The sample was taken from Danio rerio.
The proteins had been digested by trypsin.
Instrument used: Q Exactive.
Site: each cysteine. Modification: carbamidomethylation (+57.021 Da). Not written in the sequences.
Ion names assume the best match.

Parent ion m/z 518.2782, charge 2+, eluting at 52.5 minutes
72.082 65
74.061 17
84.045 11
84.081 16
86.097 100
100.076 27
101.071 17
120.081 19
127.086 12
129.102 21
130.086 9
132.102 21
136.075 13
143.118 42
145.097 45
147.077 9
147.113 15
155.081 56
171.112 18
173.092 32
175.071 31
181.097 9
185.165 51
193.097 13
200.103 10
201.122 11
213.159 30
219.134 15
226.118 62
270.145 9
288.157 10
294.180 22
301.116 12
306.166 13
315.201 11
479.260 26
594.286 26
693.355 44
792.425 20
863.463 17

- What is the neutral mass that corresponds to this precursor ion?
  1034.542 Da [(m/z − 1.00728) × 2].

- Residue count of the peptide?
  It has 10 residues.

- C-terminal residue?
  K (lysine).

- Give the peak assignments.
  immonium V 72.08
immonium T 74.06
immonium Q-NH3 84.05
immonium K-NH3 84.08
immonium Q 101.07
immonium F 120.08
y1-H2O 129.10
y1-NH3 130.09
internal AV-CO 143.12
a2 145.10
y1 147.11
b2-H2O 155.08
internal AV 171.11
b2 173.09
b3-H2O 226.12
y2 294.18
internal DGQ 301.12
y4 479.26
y5 594.29
y6 693.36
y7 792.43
y8 863.46

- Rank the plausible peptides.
  ATAVVDGQFK - 99%